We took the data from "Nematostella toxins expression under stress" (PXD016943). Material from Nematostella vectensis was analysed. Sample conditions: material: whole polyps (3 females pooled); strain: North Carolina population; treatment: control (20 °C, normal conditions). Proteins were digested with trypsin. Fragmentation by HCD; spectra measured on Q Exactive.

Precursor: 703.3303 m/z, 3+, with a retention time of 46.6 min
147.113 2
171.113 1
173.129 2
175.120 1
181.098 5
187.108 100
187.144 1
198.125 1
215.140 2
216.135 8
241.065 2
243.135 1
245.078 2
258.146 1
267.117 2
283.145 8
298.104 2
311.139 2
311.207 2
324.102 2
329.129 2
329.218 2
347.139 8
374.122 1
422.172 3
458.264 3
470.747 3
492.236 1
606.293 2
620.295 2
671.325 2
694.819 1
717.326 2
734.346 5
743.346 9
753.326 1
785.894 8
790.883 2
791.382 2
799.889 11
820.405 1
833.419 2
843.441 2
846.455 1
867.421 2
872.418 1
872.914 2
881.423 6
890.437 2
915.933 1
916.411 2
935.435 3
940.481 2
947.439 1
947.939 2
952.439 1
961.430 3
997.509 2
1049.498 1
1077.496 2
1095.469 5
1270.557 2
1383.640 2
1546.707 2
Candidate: SKLESTTVNDHESGIYC(cam)PA (prob. 0.99)
Modifications: carbamidomethylation on C17; Molecular formula: C88H138N24O34S; Cleavages seen: 9 of 18; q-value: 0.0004; Observed mass: 2106.969 Da; Peptide ends: one end was not made by the enzyme
Annotation:
m/z 187.11: y2+
m/z 799.89: b15++
m/z 743.35: b14++
m/z 347.14: y3+
m/z 216.14: b2+
m/z 881.42: b16++
m/z 734.35: b14-H2O++
m/z 458.26: b4+
m/z 961.43: b17++
m/z 329.22: b3+
m/z 791.38: b15-NH3++
m/z 311.21: b3-H2O+
m/z 329.13: y3-H2O+
m/z 324.10: internal YC(cam)
m/z 872.91: b16-NH3++
m/z 671.33: b12++
m/z 790.88: b15-H2O++
m/z 215.14: internal LE-CO
m/z 171.11: internal GI
m/z 872.42: b16-H2O++
m/z 846.46: b8+
m/z 243.14: internal LE
m/z 198.13: b2-H2O+
m/z 952.44: b17-H2O++
m/z 258.15: internal SGI